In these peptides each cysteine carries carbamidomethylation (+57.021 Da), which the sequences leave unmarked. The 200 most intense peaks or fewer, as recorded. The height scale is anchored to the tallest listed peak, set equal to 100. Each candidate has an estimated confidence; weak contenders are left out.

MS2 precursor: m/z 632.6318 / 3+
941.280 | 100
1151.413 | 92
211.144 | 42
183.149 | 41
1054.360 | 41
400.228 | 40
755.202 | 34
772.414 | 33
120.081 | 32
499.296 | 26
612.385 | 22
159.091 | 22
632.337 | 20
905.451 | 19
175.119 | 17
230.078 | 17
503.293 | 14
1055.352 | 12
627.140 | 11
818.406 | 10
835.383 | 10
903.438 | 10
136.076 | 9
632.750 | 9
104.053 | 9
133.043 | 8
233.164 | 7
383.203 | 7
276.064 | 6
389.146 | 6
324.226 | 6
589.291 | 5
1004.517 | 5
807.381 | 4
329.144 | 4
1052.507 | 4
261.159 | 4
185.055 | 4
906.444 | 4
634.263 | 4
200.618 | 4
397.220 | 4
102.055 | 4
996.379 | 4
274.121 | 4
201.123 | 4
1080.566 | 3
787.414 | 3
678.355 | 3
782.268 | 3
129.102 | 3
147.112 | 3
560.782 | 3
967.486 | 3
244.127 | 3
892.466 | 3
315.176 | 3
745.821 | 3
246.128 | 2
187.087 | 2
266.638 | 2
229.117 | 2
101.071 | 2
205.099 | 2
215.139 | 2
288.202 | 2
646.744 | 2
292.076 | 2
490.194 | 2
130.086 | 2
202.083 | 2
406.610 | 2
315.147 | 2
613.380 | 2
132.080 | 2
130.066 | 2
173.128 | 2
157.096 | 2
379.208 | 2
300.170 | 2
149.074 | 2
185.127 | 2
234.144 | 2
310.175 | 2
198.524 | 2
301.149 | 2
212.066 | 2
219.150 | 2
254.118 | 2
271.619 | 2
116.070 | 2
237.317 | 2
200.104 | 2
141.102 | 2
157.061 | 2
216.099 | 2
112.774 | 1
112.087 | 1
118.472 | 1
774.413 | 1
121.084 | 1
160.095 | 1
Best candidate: DNVLDASEFSWESQLR
Estimated confidence: confident
PTMs: none
Calculated mass: 1894.8697 Da
Cleavages seen: 8 of 15
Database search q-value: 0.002
Protein: Dynein-1, subspecies f (Dhc98D, Q9VAV5)
Location: 2302-2317
Organism: Drosophila melanogaster
Order not shown by the fragments: D1-N2, L4-E8, W11-E12, S13-Q14
Peaks accounted for: 175.119 (y1), 288.202 (y2), 503.293 (y4), 818.406 (y6), 905.451 (y7), 1052.507 (y8), 230.078 (b2), 329.144 (b3), 212.066 (b2-H2O), 202.083 (a2), 301.149 (a3), 101.071 (imm. Q), 102.055 (imm. E), 112.087 (imm. R-NH3), 120.081 (imm. F), 159.091 (imm. W), 121.084 (imm. F iso1), 160.095 (imm. W iso1)
Further peaks fit a co-eluting peptide: CDLYDDLTMCIVPQR/3 at m/z 633.62, with 276.064 (b2), 389.146 (b3), 400.228 (y3), 499.296 (y4), 612.385 (y5), 772.414 (y6), 782.268 (b6)

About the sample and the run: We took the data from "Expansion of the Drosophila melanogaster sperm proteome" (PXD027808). The sample derives from Drosophila melanogaster. Sample conditions: strain: w1118; material: sperm from seminal vesicles; time: 7 days old; medium: cornmeal medium. Digestion was done with trypsin. What were the spectra measured on? Q Exactive.